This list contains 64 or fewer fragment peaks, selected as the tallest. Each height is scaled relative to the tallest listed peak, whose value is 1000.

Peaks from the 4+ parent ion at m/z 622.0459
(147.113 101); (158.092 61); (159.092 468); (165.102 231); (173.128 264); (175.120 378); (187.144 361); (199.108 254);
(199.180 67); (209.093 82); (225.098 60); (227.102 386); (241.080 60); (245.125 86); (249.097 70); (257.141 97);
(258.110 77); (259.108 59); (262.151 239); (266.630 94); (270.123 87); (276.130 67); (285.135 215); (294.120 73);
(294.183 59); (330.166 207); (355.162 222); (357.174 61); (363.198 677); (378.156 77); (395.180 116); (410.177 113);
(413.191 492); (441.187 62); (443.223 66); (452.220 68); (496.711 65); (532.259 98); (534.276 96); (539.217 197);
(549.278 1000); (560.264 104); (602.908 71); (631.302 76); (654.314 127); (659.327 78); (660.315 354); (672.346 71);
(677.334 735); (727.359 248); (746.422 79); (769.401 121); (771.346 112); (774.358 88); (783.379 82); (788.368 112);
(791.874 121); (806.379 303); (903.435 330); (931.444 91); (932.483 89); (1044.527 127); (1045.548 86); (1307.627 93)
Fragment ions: y1-NH3 = 158.092; imm. W = 159.092; y1 = 175.120; internal-EP-CO = 199.108; internal-EP-H2O = 209.093; internal-HS = 225.098; internal-EP = 227.102; y2-NH3 = 245.125; internal-HF-CO = 257.141; internal-QE = 258.110; b2-NH3 = 259.108; y2 = 262.151; y4-NH3^2 = 266.630; b2 = 276.130; internal-HF = 285.135; y5-H2O^2 = 330.166; internal-QEP = 355.162; y3 = 363.198; b3-H2O = 395.180; internal-HSGQ = 410.177; b3 = 413.191; y7-H2O^2 = 443.223; y7^2 = 452.220; y4-NH3 = 532.259; y4 = 549.278; b4 = 560.264; b5 = 631.302; b12-H2O^2 = 654.314; y5-H2O = 659.327; y5-NH3 = 660.315; y5 = 677.334; b13^2 = 727.359; y6-H2O = 788.368; b14^2 = 791.874; y6 = 806.379; y7 = 903.435; b8 = 931.444; b9 = 1044.527; b12-H2O = 1307.627
Rank 1: FQHFATQAIHSGQEPEQWTSR (99%)
Modifications: none | Elemental formula: C110H157N33O34 | Mass error: -1.0 ppm | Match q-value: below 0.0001 | Taxon: Equus caballus | Order taken from the database: F1-Q2, T6-A8, H10-Q13

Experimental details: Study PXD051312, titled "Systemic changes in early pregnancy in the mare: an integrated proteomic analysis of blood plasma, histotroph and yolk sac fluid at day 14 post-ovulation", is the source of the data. Origin (species): Equus caballus. Proteins were digested with trypsin. Fragmented by HCD.